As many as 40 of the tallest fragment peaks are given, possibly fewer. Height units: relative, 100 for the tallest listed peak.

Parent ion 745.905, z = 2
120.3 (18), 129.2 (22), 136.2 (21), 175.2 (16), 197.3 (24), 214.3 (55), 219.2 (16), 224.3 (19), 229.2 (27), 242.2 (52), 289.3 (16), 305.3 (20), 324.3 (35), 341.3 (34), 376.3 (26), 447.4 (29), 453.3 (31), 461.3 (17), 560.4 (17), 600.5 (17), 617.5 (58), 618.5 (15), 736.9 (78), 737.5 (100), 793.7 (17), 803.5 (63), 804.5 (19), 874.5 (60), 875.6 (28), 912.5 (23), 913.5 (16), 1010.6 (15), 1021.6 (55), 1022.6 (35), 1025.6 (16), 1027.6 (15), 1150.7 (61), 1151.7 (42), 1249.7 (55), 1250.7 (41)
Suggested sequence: QLVEFAWGLAATGK
Estimated probability: 99%
Next best: none
PTMs: none
Formula: C70H107N17O19
Theoretical neutral mass: 1489.7929 Da
Intensity explained: 74%
Bonds covered: 9 of 13
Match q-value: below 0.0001
Order not shown by the fragments: Q1-L2, W7-G8, T12-K14
Annotated peaks: immonium F 120.3, y1-H2O 129.2, a2 214.3, b2-H2O 224.3, b2 242.2, y3 305.3, b3-NH3 324.3, b3 341.3, y4 376.3, y5 447.4, b4-NH3 453.3, y6 560.4, b5-NH3 or y7-NH3 600.5, y7 or b5 617.5, p-H2O 2+ 736.9, y8 803.5, y8 iso1 804.5, y9 874.5, y9 iso1 875.6, y10 1021.6, y10 iso1 1022.6, b9-NH3 1027.6, y11 1150.7, y11 iso1 1151.7, y12 1249.7, y12 iso1 1250.7

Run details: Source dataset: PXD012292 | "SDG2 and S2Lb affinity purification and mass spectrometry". Organism(s): Arabidopsis thaliana. Affinity purification-mass spectrometry was used to identify proteins interacting with the Arabidopsis histone H3K4 methyltransferase SDG2 and the COMPASS-like subunit S2Lb. Immunoprecipitates from myc-SDG2 and S2Lb-GFP expressing seedlings were compared with wild-type seedling controls across biological replicates. Sample conditions: material: seedlings; time: 10 days old. Digested with trypsin. The mass spectrometer used for acquisition was Orbitrap Fusion. The fragment scans are low resolution (about ±0.5 m/z).